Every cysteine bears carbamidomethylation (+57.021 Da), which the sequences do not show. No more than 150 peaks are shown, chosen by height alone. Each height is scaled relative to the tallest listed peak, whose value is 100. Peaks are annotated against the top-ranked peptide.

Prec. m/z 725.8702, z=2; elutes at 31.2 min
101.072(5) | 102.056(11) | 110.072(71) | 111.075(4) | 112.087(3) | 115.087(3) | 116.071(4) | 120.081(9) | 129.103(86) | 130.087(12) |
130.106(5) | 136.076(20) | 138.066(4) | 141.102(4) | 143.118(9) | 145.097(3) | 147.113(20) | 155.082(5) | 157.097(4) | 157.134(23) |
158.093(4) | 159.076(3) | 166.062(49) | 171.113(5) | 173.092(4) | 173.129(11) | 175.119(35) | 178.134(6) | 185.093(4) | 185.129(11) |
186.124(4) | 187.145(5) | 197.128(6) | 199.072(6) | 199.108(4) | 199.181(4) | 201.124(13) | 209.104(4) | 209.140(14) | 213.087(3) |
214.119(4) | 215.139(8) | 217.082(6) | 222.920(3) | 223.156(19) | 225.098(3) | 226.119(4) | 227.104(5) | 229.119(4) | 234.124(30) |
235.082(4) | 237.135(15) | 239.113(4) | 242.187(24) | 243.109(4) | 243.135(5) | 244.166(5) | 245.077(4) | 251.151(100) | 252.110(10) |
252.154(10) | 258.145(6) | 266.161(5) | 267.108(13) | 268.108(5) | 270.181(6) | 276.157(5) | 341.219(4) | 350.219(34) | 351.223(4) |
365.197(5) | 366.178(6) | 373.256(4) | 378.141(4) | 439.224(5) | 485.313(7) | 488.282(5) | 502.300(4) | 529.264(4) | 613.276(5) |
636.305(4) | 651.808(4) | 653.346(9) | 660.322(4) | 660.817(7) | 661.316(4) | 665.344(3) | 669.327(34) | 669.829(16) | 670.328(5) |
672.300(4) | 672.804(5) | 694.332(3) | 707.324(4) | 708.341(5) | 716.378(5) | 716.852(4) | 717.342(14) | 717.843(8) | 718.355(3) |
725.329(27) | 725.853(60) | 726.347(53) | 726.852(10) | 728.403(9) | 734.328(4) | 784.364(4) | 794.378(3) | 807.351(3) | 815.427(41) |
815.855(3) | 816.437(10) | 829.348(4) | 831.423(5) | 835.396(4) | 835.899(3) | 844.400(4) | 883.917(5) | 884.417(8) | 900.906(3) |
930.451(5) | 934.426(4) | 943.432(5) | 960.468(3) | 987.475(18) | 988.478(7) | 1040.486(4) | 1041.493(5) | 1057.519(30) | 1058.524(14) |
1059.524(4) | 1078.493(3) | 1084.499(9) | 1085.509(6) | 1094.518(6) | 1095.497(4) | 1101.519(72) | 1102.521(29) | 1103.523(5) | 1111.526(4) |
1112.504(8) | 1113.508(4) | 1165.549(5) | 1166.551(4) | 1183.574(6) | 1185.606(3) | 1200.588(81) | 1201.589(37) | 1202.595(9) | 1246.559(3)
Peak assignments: 175.119 = y1 +R, 373.256 = y3 +VV, 502.300 = y4 +E, 815.427 = y7 +SPE, 930.451 = y8 +D, 987.475 = y9 +G, 1101.519 = y10 +N, 1200.588 = y11 +V, 669.327 = y12(2+) +H, 251.151 = b2 +IH, 350.219 = b3 +V, 636.305 = b6 +NGD, 158.093 = y1-NH3, 1084.499 = y10-NH3, 660.322 = y12-H2O(2+), 660.817 = y12-NH3(2+), 223.156 = a2, 157.097 = SP-CO internal, 185.093 = SP internal, 186.124 = VN-CO internal, 199.108 = PE-CO internal, 201.124 = EV-CO internal, 209.140 = HV-CO internal, 214.119 = VN internal, 227.104 = PE internal, 229.119 = EV internal, 237.135 = HV internal, 102.056 = imm E, 110.072 = imm H, 112.087 = imm R-NH3, 111.075 = imm H iso1, 252.154 = b2 iso1, 351.223 = b3 iso1, 661.316 = y12-NH3(2+) iso1, 669.829 = y12(2+) iso1, 670.328 = y12(2+) iso2, 816.437 = y7 iso1, 988.478 = y9 iso1, 1085.509 = y10-NH3 iso1, 1102.521 = y10 iso1, 1103.523 = y10 iso2, 1201.589 = y11 iso1, 1202.595 = y11 iso2
Proposed sequence: IHVNGDSPEEVVR
Confidence in the match: confident, 99%
Modifications: none | Molecular formula: C61H99N19O22 | Theoretical neutral mass: 1449.7212 Da | Bonds covered: 9 of 12 | From protein: 2-oxoadipate dehydrogenase complex component E1 (DHTKD1, Q96HY7) | Protein's organism: Homo sapiens | Observed mass: 1449.726 Da | Order taken from the database: S7-E9

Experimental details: Sample species: Homo sapiens. Experimental condition: material: liver tissue; method: LC-MS/MS, Q Exactive HF. For these spectra the fragmentation method was HCD.